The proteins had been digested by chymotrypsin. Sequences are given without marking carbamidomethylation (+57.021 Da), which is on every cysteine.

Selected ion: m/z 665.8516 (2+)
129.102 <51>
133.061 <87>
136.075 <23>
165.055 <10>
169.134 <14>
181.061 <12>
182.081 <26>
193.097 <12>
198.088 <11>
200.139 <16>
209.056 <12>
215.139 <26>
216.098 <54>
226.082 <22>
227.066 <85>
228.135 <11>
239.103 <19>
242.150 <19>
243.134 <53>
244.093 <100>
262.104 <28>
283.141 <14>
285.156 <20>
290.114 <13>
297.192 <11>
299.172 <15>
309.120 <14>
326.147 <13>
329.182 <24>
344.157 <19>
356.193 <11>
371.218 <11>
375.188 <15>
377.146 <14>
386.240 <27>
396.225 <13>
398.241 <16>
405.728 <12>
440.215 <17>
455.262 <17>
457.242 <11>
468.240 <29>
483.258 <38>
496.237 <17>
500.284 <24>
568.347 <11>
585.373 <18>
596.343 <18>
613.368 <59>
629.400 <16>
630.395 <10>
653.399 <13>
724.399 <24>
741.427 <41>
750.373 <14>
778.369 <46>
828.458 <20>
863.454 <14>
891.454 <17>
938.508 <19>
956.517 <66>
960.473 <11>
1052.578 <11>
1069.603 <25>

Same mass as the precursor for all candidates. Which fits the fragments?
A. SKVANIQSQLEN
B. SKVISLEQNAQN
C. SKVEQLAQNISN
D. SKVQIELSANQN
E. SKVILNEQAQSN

The peptide is SKVANIQSQLEN (A). b and y ions matched to peaks: 11 for A, 2 for B, 1 for C, 1 for D and 1 for E.

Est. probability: 98%
Interpreted peaks: 133.061 y1 | 198.088 int(QS-H2O) | 200.139 int(NI-CO) | 215.139 int(LE-CO) | 216.098 int(QS) | 228.135 int(NI) | 242.150 int(IQ) | 243.134 int(LE) | 244.093 y2-H2O | 262.104 y2 | 285.156 int(VAN) | 297.192 b3-H2O | 299.172 int(ANI) | 326.147 int(QSQ-H2O) | 329.182 int(IQS) | 344.157 int(QSQ) | 356.193 int(NIQ) | 371.218 b7^2 | 375.188 y3 | 386.240 b4 | 398.241 int(VANI) | 405.728 b8-H2O^2 | 457.242 int(IQSQ) | 483.258 b5-NH3 | 500.284 b5 | 585.373 a6 | 596.343 b6-NH3 | 613.368 b6 | 724.399 b7-NH3 | 741.427 b7 | 828.458 b8 | 938.508 b9-H2O | 956.517 b9 | 1052.578 b10-NH3 | 1069.603 b10